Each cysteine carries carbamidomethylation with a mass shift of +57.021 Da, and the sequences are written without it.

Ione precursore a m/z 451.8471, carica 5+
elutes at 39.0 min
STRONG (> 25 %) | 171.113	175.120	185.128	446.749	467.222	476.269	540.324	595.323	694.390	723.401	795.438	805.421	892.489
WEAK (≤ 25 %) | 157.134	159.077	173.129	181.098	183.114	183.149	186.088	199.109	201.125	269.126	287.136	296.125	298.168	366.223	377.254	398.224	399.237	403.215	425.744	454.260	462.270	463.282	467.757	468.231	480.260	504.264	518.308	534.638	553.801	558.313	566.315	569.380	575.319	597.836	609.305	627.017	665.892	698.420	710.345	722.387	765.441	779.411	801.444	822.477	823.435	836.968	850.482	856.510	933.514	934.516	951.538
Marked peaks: 175.12: y1 +R, 467.22: y3 +YE, 595.32: y4 +K, 298.17: y4++, 199.11: y4+++, 694.39: y5 +V, 795.44: y6 +T, 398.22: y6++, 892.49: y7 +P, 446.75: y7++, 504.26: y8++ +D, 553.80: y9++ +V, 403.22: y10+++ +T, 850.48: b7, 425.74: b7++, 951.54: b8 +T, 476.27: b8++, 575.32: b10++ +PT, 287.14: y2-NH3, 933.51: b8-H2O, 467.76: b8-NH3++, 566.32: b10-H2O++, 722.39: b13-NH3++, 173.13: internal TV-CO, 183.11: internal TV-H2O, 201.13: internal TV, 399.24: internal LER, 480.26: internal ERPP, 934.52: b8-H2O isotope
Possible sequences:
1. KLERPPETPTVDPTVKYER: confident, 99%
Monoisotopic mass: 2254.1957 Da; Protein: Chromodomain-helicase-DNA-binding protein 4 (CHD4, Q14839); Location: 696-714; Taxon: Homo sapiens

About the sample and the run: The sample was taken from Homo sapiens. Protein cleavage by trypsin. Fragmentation method: HCD.